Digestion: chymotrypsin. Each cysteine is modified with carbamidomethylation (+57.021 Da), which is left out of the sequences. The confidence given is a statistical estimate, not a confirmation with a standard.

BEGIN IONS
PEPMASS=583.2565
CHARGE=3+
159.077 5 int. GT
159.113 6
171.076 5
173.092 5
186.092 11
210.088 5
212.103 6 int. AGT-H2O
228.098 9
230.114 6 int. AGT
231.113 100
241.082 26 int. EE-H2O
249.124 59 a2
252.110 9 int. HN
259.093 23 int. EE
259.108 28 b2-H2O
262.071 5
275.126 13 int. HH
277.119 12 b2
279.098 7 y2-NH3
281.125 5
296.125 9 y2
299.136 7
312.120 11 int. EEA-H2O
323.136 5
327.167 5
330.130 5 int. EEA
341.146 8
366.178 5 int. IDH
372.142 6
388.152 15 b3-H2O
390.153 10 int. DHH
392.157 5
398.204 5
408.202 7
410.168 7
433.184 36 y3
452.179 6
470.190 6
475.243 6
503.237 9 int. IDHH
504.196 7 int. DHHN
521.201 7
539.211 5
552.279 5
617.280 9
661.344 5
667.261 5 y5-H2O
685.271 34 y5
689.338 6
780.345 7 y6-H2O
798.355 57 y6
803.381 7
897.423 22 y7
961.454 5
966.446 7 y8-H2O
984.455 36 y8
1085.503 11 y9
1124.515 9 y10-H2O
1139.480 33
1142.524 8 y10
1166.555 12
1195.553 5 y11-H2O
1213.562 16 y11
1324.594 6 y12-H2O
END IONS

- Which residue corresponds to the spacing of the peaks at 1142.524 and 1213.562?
  A gap of 71.038 fits alanine (A), residue mass 71.037.

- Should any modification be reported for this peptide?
  Modifications to report: none.

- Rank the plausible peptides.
  EFEEAGTSVIDHHNY, confident

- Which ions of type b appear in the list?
  b2.